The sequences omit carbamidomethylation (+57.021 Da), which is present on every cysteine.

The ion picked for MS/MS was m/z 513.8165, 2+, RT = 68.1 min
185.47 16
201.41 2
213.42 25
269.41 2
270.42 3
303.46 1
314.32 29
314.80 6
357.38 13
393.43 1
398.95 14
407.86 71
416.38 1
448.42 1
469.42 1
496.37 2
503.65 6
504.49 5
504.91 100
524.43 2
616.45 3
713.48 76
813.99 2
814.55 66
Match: LVTPISLQR
Chance of being right: 99%
Mods: none
Chemical formula: C46H83N13O13
Calculated monoisotopic mass: 1025.6233 Da
Precursor mass error: -4.8 ppm
Bonds covered: 5 of 8
Species: Prymnesium parvum
Stretches of unproven order: L1-V2, L7-R9
Fragment ions:
y(3) 416.38
y(5) 616.45
y(6) 713.48
y(6)++ 357.38
y(7) 814.55
y(7)++ 407.86
b(2) 213.42
b(3) 314.32
b(5) 524.43
y(7)-H2O++ 398.95
precursor-H2O++ 504.91

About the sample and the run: Organism: Prymnesium parvum. Conditions of this sample: strain: 12B1; material: lyophilized cell pellet; extract: tryptic peptides (urea/SDS lysate). The proteins underwent trypsin digestion. MS/MS on Orbitrap Fusion, fragmentation by CID. Fragment m/z values are accurate only to about 0.5.